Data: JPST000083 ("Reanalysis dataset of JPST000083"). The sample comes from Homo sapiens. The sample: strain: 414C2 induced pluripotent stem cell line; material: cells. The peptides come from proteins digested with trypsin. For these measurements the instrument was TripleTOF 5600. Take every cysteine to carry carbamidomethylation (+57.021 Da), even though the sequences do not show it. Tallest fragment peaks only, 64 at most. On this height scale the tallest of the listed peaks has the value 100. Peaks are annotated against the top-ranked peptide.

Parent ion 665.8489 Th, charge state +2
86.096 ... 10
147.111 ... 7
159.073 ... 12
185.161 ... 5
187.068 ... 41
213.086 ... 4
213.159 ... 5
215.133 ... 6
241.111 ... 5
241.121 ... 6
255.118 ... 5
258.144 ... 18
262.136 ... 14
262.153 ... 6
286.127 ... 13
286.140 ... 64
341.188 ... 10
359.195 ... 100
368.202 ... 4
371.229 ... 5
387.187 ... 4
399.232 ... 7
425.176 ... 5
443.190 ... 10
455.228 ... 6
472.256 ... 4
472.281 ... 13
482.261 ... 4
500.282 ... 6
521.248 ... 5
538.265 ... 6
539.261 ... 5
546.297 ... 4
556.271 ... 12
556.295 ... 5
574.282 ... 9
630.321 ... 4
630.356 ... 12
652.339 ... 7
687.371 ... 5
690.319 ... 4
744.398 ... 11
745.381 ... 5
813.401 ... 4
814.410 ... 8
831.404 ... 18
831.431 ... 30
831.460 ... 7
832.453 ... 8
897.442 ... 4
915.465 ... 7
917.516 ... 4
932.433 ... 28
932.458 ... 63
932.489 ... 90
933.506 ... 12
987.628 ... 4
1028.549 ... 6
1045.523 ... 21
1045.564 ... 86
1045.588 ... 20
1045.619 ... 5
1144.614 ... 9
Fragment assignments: 147.111 [y1 +K]; 262.136 [y2 +D]; 359.195 [y3 +P]; 472.281 [y4 +L]; 630.356 [y6 +GT]; 744.398 [y7 +N]; 831.431 [y8 +S]; 932.458 [y9 +T]; 1045.564 [y10 +I]; 1144.614 [y11 +V]; 187.068 [b2 +DA]; 286.140 [b3 +V]; 399.232 [b4 +I]; 500.282 [b5 +T]; 341.188 [y3-H2O]; 556.295 [y5-NH3]; 813.401 [y8-H2O]; 814.410 [y8-NH3]; 915.465 [y9-NH3]; 1028.549 [y10-NH3]; 482.261 [b5-H2O]; 258.144 [a3]; 371.229 [a4]; 86.096 [imm. L/I]
Assignment: DAVITSNGTLPDK - near certain, 99%
Monoisotopic mass: 1329.6776 Da
Precursor error: +4.2 ppm
Intensity explained: 58%
Cleavages seen: 10 of 12
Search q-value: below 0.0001
Protein match: Alpha-aminoadipic semialdehyde synthase, mitochondrial (AASS, Q9UDR5)
Species: Homo sapiens
Stretches of unproven order: D1-A2, G8-T9